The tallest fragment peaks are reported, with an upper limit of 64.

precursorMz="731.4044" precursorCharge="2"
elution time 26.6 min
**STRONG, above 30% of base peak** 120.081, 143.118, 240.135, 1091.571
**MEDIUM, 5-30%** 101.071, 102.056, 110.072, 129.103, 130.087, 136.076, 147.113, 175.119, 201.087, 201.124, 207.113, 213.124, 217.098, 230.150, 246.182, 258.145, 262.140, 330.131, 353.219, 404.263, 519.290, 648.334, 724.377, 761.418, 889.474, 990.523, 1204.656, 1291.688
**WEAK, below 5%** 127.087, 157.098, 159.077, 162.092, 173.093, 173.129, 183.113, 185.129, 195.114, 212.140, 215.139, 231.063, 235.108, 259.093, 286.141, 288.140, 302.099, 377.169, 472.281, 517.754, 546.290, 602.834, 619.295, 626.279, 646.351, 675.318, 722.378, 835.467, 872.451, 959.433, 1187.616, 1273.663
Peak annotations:
| m/z | ion |
|---|---|
| 143.12 | a1 |
| 240.14 | b2-H2O |
| 1091.57 | y9 |
| 1291.69 | y11 |
| 1204.66 | y10 |
| 990.52 | y8 |
| 258.15 | b2 |
| 353.22 | b3-H2O |
| 175.12 | y1 |
| 230.15 | a2 |
| 761.42 | y6 |
| 404.26 | y3 |
| 889.47 | y7 |
| 648.33 | y5 |
| 201.12 | SL internal |
| 101.07 | immonium Q |
| 102.06 | immonium E |
| 519.29 | y4 |
| 472.28 | b4 |
| 646.35 | y11^2 |
| 602.83 | y10^2 |
| 215.14 | LT internal |
| 546.29 | y9^2 |
| 872.45 | y7-NH3 |
| 173.13 | SL-CO internal |
| 183.11 | SL-H2O internal |
Possible sequences: {"(cam)-ISLTTQLEDTKR": "likely, 80%"}

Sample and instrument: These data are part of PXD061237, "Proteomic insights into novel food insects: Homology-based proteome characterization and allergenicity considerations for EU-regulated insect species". Conditions of this sample: material: dried whole insect powder. The sample was digested using trypsin. Instrument = Q Exactive HF.